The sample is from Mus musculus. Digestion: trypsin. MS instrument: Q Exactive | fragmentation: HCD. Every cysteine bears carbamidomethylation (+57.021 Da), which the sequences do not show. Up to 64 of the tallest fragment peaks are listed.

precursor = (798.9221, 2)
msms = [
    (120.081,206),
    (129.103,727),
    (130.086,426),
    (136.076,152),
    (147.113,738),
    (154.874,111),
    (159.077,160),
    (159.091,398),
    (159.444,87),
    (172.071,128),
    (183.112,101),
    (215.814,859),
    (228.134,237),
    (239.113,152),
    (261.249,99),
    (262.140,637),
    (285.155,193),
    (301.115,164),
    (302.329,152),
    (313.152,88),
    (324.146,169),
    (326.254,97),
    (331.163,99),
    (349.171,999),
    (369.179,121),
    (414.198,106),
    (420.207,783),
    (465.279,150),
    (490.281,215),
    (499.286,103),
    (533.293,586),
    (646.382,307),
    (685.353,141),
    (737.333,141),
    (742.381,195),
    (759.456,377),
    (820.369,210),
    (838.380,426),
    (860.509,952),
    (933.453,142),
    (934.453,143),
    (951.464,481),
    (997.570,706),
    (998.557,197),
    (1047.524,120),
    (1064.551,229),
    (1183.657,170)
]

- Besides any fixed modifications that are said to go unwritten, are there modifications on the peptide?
  No, none.

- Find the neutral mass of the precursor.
  1595.830 Da, the result of (m/z minus 1.00728) times 2.

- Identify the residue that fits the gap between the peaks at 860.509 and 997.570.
  A residue mass of 137.059, that of histidine (H), matches the observed gap of 137.061.

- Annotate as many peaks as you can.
  147.113 → y1 +K
262.140 → y2 +D
349.171 → y3 +S
420.207 → y4 +A
533.293 → y5 +L
646.382 → y6 +I
759.456 → y7 +I
860.509 → y8 +T
997.570 → y9 +H
499.286 → y9^2
1183.657 → y10 +W
685.353 → y12^2 +GE
742.381 → y13^2 +N
228.134 → b2 +IN
285.155 → b3 +G
414.198 → b4 +E
737.333 → b6 +WH
838.380 → b7 +T
951.464 → b8 +I
1064.551 → b9 +I
129.103 → y1-H2O
130.086 → y1-NH3
331.163 → y3-H2O
490.281 → y9-H2O^2
820.369 → b7-H2O
933.453 → b8-H2O
934.453 → b8-NH3
1047.524 → b9-NH3
159.077 → int. AS
172.071 → int. NG
239.113 → int. HT
301.115 → int. NGE
324.146 → int. WH
465.279 → int. HTII
159.091 → imm. W

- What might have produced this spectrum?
  1) INGEWHTIILASDK (confident, 99%)

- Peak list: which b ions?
  b2, b3, b4, b6, b7, b8 and b9.